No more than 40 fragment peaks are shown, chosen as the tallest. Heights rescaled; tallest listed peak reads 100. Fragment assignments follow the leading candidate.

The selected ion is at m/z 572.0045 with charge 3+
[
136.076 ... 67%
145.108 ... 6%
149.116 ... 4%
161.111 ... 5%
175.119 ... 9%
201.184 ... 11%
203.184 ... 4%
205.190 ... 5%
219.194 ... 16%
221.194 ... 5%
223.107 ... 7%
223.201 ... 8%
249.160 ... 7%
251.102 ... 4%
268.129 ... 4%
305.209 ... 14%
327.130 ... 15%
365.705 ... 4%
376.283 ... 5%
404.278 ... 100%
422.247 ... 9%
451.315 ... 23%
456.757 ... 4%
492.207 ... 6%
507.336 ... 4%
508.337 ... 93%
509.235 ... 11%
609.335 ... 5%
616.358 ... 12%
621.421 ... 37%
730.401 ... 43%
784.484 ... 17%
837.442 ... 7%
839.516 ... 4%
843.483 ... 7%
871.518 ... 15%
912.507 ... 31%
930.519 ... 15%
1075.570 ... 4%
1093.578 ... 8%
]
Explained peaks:
451.315 y(1)
508.337 y(2)
621.421 y(3)
784.484 y(4)
871.518 y(5)
404.278 b(1)
616.358 b(3)
730.401 b(4)
843.483 b(5)
930.519 b(6)
1093.578 b(7)
912.507 b(6)-H2O
1075.570 b(7)-H2O
376.283 a(1)
223.107 int(SY-CO)
251.102 int(SY)
327.130 int(PDN)
136.076 immonium Y
305.209 whole tag
Candidate peptides:
* [iTRAQ8plex]-VPDNLSYLGK[iTRAQ8plex] | 0.99
Mods: an iTRAQ 8-plex tag on the N-terminus and an iTRAQ 8-plex tag on K10
Elemental formula: C64[13C]14H128N18[15N]2O22
Theoretical neutral mass: 1712.9922 Da
Bonds covered: 8 of 9
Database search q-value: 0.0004
Protein's organism: Phaeodactylum tricornutum
Observed mass: 1712.992 Da
Order not shown by the fragments: P2-D3

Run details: The origin of the sample is Phaeodactylum tricornutum. The diatom Phaeodactylum tricornutum was grown under varying iron levels over a diel cycle, or under short-term nitrogen changes with different nitrogen sources. The proteome and phosphoproteome were profiled with iTRAQ labelling to find phosphorylation changes tied to nutrient status. Conditions of this sample: material: cells. Proteolysis was carried out with trypsin. The measurements were made on LTQ Orbitrap Velos.